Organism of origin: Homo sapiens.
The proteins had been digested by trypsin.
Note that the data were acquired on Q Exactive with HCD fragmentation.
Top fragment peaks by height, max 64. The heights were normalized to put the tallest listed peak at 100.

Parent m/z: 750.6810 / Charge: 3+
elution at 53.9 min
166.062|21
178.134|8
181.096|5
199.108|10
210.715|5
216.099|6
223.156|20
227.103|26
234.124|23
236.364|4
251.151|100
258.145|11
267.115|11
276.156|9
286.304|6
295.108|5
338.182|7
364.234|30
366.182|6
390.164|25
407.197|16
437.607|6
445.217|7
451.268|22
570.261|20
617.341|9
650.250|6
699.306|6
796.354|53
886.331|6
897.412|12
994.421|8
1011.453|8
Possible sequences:
1. LHISPSNM(+15.99)TNQNTPEYMEK | 0.99
Intensity explained: 79%
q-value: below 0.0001
Source protein: Histone deacetylase 2 (HDAC2, Q92769)
Location: 344-362
Taxon: Homo sapiens
Order not shown by the fragments: L1-H2, P5-Q11, E18-K19
Annotated peaks:
y2+: 276.156
y3+: 407.197
y4+: 570.261
y5+: 699.306
y6+: 796.354
y7+: 897.412
y8+: 1011.453
b2+: 251.151
b3+: 364.234
b4+: 451.268
y2-H2O+: 258.145
y3-NH3+: 390.164
y8-NH3+: 994.421
b6-H2O+: 617.341
a2+: 223.156
int. TP-H2O: 181.096
int. TP: 199.108
int. TN: 216.099
int. PE: 227.103
int. HIS: 338.182
int. PEYME: 650.250